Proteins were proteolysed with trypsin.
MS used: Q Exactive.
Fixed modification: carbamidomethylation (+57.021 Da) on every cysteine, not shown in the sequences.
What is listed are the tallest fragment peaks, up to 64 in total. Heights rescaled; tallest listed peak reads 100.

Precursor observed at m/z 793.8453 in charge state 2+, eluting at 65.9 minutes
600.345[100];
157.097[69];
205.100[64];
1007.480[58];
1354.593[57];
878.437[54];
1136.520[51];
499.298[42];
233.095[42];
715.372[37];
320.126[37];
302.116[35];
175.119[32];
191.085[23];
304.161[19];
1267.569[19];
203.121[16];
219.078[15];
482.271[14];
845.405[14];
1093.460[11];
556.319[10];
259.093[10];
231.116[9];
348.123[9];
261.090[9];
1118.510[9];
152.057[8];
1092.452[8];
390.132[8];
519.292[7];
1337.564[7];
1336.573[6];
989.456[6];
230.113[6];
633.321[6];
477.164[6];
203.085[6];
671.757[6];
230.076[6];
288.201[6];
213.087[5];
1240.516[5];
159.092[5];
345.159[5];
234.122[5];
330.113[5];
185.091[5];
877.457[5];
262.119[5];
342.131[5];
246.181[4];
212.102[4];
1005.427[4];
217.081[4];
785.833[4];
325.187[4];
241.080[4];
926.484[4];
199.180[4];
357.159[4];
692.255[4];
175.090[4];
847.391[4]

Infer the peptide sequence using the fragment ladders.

The uncharged mass of the precursor at m/z 793.8453 (2+) is 1585.676 Da.

y ladder as read from the C-terminus, with water plus a proton (19.018) as the base:
y1 175.119: +156.101 = R
y2 288.201: +113.082 = L/I
y4 499.298: +211.097 = a gap, perhaps N + P
y5 600.345: +101.047 = T
y6 715.372: +115.027 = D
y7 878.437: +163.065 = Y
y8 1007.480: +129.043 = E
y9 1136.520: +129.040 = E
y10 1267.569: +131.049 = M
y11 1354.593: +87.024 = S
From the final y ion to the whole peptide (MH+): 232.09 = a gap, perhaps M + T

Here is the b series, read from the N-terminus and starting from a proton (1.007):
b2 233.095: +232.088 = a gap, perhaps M + T
b3 320.126: +87.031 = S

Reading, N- to C-terminus: <gap 232.088>SMEEYDT<gap 211.097>LR (unresolved stretches are given as masses). Leu and Ile weigh the same, so both are written L.

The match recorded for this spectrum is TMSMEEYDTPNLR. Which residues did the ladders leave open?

Gap 232.088 -> TM (232.088)
Gap 211.097 -> PN (211.096)
The peptide's calculated mass is 1585.675 Da.

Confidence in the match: 99%
Assigned peaks:
* 175.119 = y1
* 288.201 = y2
* 499.298 = y4
* 600.345 = y5
* 715.372 = y6
* 878.437 = y7
* 1007.480 = y8
* 1136.520 = y9
* 1267.569 = y10
* 1354.593 = y11
* 233.095 = b2
* 320.126 = b3
* 482.271 = y4-NH3
* 1118.510 = y9-H2O
* 1336.573 = y11-H2O
* 1337.564 = y11-NH3
* 302.116 = b3-H2O
* 205.100 = a2
* 191.085 = int(MS-CO)
* 212.102 = int(PN)
* 217.081 = int(DT)
* 219.078 = int(MS)
* 241.080 = int(EE-H2O)
* 259.093 = int(EE)
* 261.090 = int(ME)
* 325.187 = int(PNL)
* 330.113 = int(SME-H2O)
* 348.123 = int(SME)
* 390.132 = int(MEE)
* 477.164 = int(SMEE)